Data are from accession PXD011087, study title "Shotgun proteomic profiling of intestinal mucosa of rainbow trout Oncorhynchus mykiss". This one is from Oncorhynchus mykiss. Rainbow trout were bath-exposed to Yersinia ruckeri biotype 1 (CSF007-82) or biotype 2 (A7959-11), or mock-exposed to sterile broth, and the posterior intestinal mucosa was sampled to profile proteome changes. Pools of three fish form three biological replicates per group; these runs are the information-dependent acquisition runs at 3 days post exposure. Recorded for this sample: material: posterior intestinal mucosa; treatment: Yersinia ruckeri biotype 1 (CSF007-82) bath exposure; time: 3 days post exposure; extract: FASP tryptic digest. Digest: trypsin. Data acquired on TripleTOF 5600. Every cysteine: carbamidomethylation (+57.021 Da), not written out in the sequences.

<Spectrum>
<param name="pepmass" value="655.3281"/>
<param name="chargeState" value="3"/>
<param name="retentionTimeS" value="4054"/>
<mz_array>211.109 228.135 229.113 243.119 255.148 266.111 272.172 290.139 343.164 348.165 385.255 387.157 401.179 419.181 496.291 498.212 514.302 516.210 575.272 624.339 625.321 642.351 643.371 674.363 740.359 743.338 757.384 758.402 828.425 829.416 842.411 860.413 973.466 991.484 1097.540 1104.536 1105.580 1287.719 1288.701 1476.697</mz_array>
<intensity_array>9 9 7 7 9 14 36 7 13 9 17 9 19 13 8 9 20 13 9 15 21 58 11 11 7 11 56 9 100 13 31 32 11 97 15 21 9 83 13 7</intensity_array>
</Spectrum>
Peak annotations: 828.43 y7, 991.48 y8, 642.35 y5, 757.38 y6, 272.17 y2, 860.41 b8, 842.41 b8-H2O, 625.32 y5-NH3, 514.30 y4, 385.26 y3, 624.34 y5-H2O, 266.11 b3-H2O, 516.21 b5-H2O, 743.34 b7-H2O, 973.47 y8-H2O, 255.15 y2-NH3, 228.14 int IN, 496.29 y4-H2O, 740.36 y6-NH3
Proposed peptides:
* EGPYSINVLYADQEIPR - 0.99
Chemical formula: C88H134N22O29
Monoisotopic mass: 1962.9687 Da
Precursor mass error: -3.2 ppm
Explained intensity: 65%
Bonds covered: 8 of 16
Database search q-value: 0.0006
Measured neutral mass: 1962.962 Da
Order not fixed by the main ion series: E1-V8, P16-R17